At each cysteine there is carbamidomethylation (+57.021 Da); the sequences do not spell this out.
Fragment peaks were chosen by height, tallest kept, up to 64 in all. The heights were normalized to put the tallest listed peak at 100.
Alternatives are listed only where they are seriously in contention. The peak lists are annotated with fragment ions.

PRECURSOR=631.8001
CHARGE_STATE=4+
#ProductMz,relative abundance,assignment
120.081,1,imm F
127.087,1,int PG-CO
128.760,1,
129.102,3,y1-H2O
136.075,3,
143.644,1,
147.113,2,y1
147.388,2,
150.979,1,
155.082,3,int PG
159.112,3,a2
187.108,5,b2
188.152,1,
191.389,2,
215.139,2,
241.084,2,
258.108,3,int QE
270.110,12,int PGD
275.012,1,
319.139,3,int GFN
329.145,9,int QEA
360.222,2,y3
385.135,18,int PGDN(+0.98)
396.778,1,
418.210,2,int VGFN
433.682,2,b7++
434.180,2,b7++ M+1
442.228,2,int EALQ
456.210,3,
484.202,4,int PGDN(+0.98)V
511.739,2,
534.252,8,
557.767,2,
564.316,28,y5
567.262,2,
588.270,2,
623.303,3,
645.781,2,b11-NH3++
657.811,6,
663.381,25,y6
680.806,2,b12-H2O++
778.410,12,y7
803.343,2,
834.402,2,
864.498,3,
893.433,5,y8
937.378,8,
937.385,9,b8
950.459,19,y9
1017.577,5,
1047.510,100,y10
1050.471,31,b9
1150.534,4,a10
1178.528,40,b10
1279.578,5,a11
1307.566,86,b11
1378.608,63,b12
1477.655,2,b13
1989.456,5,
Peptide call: SVEM(+15.99)HHEALQEAVPGDN(+0.98)VGFNVK, 0.95
Mods: oxidation on M4 and deamidation on N17 | Share of listed intensity explained: 88% | Cleavages seen: 15 of 22 | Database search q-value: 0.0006

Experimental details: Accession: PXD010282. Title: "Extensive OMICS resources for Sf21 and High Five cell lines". The study's record names Spodoptera frugiperda and Trichoplusia ni. Conditions of this sample: strain: High Five; material: cells; extract: tryptic peptides, high pH reversed-phase prefractionated; method: MaxQuant Andromeda peak list, HCD FTMS. Peptides were produced with trypsin as the protease. Fragment m/z values are singly charged equivalents where a charge could be assigned, and as recorded otherwise.